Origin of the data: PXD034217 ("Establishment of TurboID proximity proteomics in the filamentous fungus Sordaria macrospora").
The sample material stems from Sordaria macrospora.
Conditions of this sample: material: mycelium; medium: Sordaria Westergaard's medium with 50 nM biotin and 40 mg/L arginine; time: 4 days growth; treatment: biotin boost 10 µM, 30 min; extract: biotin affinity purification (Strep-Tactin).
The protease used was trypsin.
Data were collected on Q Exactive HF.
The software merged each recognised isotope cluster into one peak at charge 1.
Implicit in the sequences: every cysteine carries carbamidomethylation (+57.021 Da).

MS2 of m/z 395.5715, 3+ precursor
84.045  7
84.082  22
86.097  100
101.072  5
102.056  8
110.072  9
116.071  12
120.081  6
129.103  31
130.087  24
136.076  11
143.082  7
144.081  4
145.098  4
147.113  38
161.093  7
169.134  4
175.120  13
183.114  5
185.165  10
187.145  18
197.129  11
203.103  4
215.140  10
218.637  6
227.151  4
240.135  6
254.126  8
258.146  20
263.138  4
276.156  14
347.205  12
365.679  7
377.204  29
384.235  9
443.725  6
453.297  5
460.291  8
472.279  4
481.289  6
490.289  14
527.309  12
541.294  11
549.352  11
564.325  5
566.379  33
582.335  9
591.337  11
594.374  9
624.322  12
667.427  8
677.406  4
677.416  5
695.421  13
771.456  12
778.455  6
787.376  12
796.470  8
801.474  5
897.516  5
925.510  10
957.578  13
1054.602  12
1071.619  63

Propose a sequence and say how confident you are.
LNRPLTLTEK - 0.99

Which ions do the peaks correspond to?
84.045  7 imm. E-H2O
84.082  22 imm. K-NH3
86.097  100 imm. L/I
101.072  5 ?
102.056  8 imm. E
110.072  9 ?
116.071  12 ?
120.081  6 ?
129.103  31 y1-H2O
130.087  24 y1-NH3
136.076  11 ?
143.082  7 ?
144.081  4 ?
145.098  4 ?
147.113  38 y1
161.093  7 ?
169.134  4 ?
175.120  13 ?
183.114  5 ?
185.165  10 ?
187.145  18 int. LT-CO
197.129  11 int. LT-H2O
203.103  4 ?
215.140  10 int. LT
218.637  6 ?
227.151  4 ?
240.135  6 ?
254.126  8 ?
258.146  20 y2-H2O
263.138  4 ?
276.156  14 y2
347.205  12 ?
365.679  7 ?
377.204  29 y3
384.235  9 b3
443.725  6 ?
453.297  5 a4
460.291  8 ?
472.279  4 y4-H2O
481.289  6 b4
490.289  14 y4
527.309  12 y9-H2O++
541.294  11 ?
549.352  11 ?
564.325  5 ?
566.379  33 a5
582.335  9 ?
591.337  11 y5
594.374  9 b5
624.322  12 ?
667.427  8 a6
677.406  4 b6-H2O
677.416  5 ?
695.421  13 b6
771.456  12 ?
778.455  6 ?
787.376  12 ?
796.470  8 ?
801.474  5 y7
897.516  5 ?
925.510  10 ?
957.578  13 y8
1054.602  12 y9-NH3
1071.619  63 y9

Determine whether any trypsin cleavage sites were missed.
None present.